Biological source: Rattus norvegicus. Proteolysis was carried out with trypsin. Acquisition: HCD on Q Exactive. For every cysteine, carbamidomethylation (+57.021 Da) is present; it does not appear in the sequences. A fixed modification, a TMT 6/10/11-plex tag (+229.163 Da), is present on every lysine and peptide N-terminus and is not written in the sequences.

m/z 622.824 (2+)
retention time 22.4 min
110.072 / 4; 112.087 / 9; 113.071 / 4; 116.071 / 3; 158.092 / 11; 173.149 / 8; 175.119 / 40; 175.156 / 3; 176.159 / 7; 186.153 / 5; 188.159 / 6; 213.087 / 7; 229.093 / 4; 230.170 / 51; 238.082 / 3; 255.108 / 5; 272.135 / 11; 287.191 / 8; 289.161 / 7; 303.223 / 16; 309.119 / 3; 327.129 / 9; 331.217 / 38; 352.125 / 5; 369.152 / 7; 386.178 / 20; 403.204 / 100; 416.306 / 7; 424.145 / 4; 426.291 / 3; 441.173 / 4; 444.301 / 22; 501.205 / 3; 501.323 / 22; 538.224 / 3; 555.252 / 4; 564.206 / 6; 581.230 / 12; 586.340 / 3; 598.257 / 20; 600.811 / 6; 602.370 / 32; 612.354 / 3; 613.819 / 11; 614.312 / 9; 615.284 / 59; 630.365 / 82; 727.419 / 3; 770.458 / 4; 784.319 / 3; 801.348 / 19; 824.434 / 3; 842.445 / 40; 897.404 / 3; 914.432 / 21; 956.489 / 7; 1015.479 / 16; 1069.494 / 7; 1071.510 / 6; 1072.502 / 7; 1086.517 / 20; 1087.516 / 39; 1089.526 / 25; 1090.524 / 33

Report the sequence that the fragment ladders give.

Precursor record: m/z 622.824 | charge 2+ | neutral mass 1243.633 Da.

y ladder (C-terminus first), start = water + proton (19.018):
y1 175.119: +156.101 = R
y2 289.161: +114.042 = N
y3 403.204: +114.043 = N
y5 615.284: +212.080 = a mass that would fit D + P
y(n) 801.348: +186.064 = a mass that would fit W, or A + D, or E + G
y(n) 914.432: +113.084 = L/I
Last y -> MH+ (whole peptide): 330.21 = T with the terminal +229.16

b-ion series, N-terminus onward, starting at 1.007 (a proton):
b1 331.217: +330.210 = T with the terminal +229.16
b2 444.301: +113.084 = L/I
b3 501.323: +57.022 = G
b4 630.365: +129.042 = E
b5 727.419: +97.054 = P
b6 842.445: +115.026 = D
b7 956.489: +114.044 = N
Remainder from the last b ion to MH+ minus water: 270.14 = a mass that would fit N + R

The assignment is TLGEPDNNR, and calculation gives its mass as 1243.636 Da. The ladders do not distinguish L from I.

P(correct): 99%
Peaks accounted for: 403.204: y3, 630.365: b4, 615.284: y5, 230.170: cleaved tag, 175.119: y1, 842.445: b6, 331.217: b1, 602.370: a4, 501.323: b3, 444.301: b2, 914.432: y8, 386.178: y3-NH3, 598.257: y5-NH3, 801.348: y7, 303.223: a1, 158.092: y1-NH3, 613.819: p-H2O²⁺, 272.135: y2-NH3, 614.312: p-NH3²⁺, 112.087: immonium R-NH3, 327.129: internal PDN, 289.161: y2, 956.489: b7, 213.087: internal PD, 416.306: a2, 441.173: internal PDNN, 229.093: internal NN, 612.354: b4-H2O, 824.434: b6-H2O, 426.291: b2-H2O, 501.205: y4-NH3, 727.419: b5, 784.319: y7-NH3, 897.404: y8-NH3